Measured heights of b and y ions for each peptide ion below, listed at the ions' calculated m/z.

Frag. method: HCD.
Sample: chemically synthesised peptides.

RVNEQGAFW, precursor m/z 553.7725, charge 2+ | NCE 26
[
205.097: 0.55 [y1]
256.177: 0.01 [b2]
314.164: 0.01 [b5++]
342.675: 0.05 [b6++]
352.166: 0.42 [y2]
370.220: 0.01 [b3]
378.193: 0.05 [b7++]
423.203: 0.01 [y3]
451.728: 0.01 [b8++]
480.224: 0.01 [y4]
499.262: 0.03 [b4]
627.321: 0.07 [b5]
684.342: 0.12 [b6]
755.379: 0.79 [b7]
902.448: 1.00 [b8]
]

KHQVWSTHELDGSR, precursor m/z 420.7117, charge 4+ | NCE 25
[
132.078: 0.01 [b3+++]
133.584: 0.01 [b2++]
160.090: 0.01 [y3++]
175.119: 0.03 [y1]
197.614: 0.04 [b3++]
247.148: 0.05 [b4++]
262.151: 0.01 [y2]
266.161: 0.06 [b2]
274.145: 0.02 [y5++]
319.172: 0.28 [y3]
334.493: 0.01 [y9+++]
335.507: 0.02 [b8+++]
338.667: 0.01 [y6++]
340.187: 0.09 [b5++]
378.521: 0.09 [b9+++]
394.220: 0.12 [b3]
396.520: 0.03 [y10+++]
407.196: 0.33 [y7++]
416.216: 0.06 [b10+++]
429.542: 0.01 [y11+++]
434.199: 0.26 [y4]
454.558: 0.02 [b11+++]
457.720: 0.20 [y8++]
493.288: 0.07 [b4]
501.236: 1.00 [y9++]
502.576: 0.01 [b13+++]
502.757: 0.09 [b8++]
517.915: 0.02 [y13+++]
547.283: 0.24 [y5]
567.278: 0.07 [b9++]
594.276: 0.53 [y10++]
643.810: 0.04 [y11++]
676.326: 0.19 [y6]
709.844: 0.01 [b12++]
813.385: 0.04 [y7]
867.447: 0.02 [b7]
914.433: 0.02 [y8]
1001.465: 0.02 [y9]
]

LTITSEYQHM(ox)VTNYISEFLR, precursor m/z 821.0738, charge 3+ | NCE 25
[
175.119: 0.11 [y1]
215.139: 0.75 [b2]
429.271: 0.21 [b4]
564.314: 0.14 [y4]
651.346: 0.74 [y5]
763.377: 0.21 [y12++]
764.430: 0.50 [y6]
849.396: 0.28 [b14++]
927.493: 0.22 [y7]
973.459: 0.27 [y15++]
1016.975: 0.52 [y16++]
1067.499: 1.00 [y17++]
1124.041: 0.86 [y18++]
1174.565: 0.25 [y19++]
]

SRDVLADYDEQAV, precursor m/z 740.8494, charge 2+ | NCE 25
[
118.086: 0.14 [y1]
189.123: 0.51 [y2]
244.140: 0.04 [b2]
317.182: 0.19 [y3]
359.167: 0.03 [b3]
379.196: 0.02 [b7++]
446.225: 0.04 [y4]
458.236: 0.20 [b4]
460.727: 0.05 [b8++]
518.241: 0.25 [b9++]
561.251: 0.03 [y5]
571.320: 0.55 [b5]
582.762: 0.46 [b10++]
642.357: 0.61 [b6]
646.791: 0.65 [b11++]
682.310: 1.00 [b12++]
724.315: 0.05 [y6]
757.384: 0.56 [b7]
839.342: 0.03 [y7]
910.379: 0.04 [y8]
920.447: 0.45 [b8]
1023.463: 0.02 [y9]
1035.474: 0.48 [b9]
1164.517: 0.53 [b10]
1292.575: 0.42 [b11]
1363.612: 0.07 [b12]
]